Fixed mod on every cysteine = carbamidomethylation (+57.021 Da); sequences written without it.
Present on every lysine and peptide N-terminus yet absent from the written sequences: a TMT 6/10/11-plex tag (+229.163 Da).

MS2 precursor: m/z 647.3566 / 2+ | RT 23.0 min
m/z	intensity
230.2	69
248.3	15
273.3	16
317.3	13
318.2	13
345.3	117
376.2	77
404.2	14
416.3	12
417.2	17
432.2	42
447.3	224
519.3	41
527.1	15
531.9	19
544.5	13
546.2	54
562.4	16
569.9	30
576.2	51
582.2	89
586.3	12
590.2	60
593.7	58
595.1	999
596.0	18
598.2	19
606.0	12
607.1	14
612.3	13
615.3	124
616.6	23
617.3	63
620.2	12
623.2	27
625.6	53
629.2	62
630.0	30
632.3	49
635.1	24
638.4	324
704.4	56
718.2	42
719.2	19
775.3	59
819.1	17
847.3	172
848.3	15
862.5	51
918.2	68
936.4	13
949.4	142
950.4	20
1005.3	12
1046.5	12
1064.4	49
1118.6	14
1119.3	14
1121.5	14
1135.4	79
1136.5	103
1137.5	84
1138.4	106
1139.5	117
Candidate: DSSAQEAK
P(correct): 0.99
Other contenders: none close
Calculated mass: 1292.6978 Da | Precursor error: +0.7 ppm | Explained intensity: 36% | Source protein: Capping protein inhibiting regulator of actin like (Cracdl, E9Q3M9) | Location: 905-912 | Species: Mus musculus
What each peak is: precursor-H2O(2+) = 638.4; y2 = 447.3; b6 = 847.3; y7 = 949.4; b1 = 345.3; y1 = 376.2; b7 = 918.2; b4 = 590.2; y5 = 775.3; y4 = 704.4; y3 = 576.2; b2 = 432.2; b5 = 718.2; b3 = 519.3; y7 M+1 = 950.4; b5 M+1 = 719.2; b6 M+1 = 848.3

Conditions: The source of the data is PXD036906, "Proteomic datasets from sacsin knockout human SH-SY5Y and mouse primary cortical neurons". Source organism: Mus musculus. Enzymatic digestion was performed using trypsin. MS/MS fragmentation: CID. Low-resolution MS/MS; allow 0.5 m/z on fragment masses.